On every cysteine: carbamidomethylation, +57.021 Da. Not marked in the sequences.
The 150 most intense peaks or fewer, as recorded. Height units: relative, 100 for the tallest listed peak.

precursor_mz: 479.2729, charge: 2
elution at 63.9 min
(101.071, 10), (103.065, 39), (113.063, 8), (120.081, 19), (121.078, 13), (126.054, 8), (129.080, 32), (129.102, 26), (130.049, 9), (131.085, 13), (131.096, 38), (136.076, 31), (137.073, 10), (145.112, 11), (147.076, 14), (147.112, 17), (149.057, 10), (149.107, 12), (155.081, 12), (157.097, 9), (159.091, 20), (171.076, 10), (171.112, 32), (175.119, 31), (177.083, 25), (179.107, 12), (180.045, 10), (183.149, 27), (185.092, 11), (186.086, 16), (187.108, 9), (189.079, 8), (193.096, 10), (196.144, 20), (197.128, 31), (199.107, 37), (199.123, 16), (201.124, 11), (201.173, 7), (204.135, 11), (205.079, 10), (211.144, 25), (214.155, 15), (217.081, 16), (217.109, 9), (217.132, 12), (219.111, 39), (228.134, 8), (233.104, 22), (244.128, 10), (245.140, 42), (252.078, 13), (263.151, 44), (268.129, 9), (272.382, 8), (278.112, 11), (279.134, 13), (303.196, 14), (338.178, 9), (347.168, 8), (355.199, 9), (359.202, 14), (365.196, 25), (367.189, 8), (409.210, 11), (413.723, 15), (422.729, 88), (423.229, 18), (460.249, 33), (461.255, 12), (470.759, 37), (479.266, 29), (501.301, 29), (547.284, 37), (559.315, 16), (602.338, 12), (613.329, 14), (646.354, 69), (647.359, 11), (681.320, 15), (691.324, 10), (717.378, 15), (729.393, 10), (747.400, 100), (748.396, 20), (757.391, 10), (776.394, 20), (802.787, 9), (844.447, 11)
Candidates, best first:
1. LPTSVTPSR	firm, 99%
Modifications: none
Elemental formula: C41H72N12O14
Calculated monoisotopic mass: 956.5291 Da
Mass error: +2.2 ppm
Explained intensity: 31%
Backbone bonds with an ion: 7 of 8
Source protein: Aminopeptidase (LOC112296078, A9TQY2)
Protein positions: 42-50
Taxon: Physcomitrium patens
Precursor neutral mass: 956.531 Da
Residues the ladder does not order: P7-S8
Ions assigned:
| m/z | ion |
|---|---|
| 175.119 | y1 |
| 359.202 | y3 |
| 460.249 | y4 |
| 559.315 | y5 |
| 646.354 | y6 |
| 747.400 | y7 |
| 844.447 | y8 |
| 422.729 | y8++ |
| 211.144 | b2 |
| 729.393 | y7-H2O |
| 365.196 | y7-H2O++ |
| 413.723 | y8-H2O++ |
| 183.149 | a2 |
| 470.759 | precursor-NH3++ |
| 423.229 | y8++ M+1 |
| 461.255 | y4 M+1 |
| 647.359 | y6 M+1 |

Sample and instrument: Derived from Physcomitrium patens. Conditions of this sample: material: protonema; treatment: low light; mixed genotypes: wild type background (plastid roGFP2 sensor line) and gr1 knockout. Protein digestion was performed with trypsin. Fragment spectra were generated by HCD and measured on Q Exactive.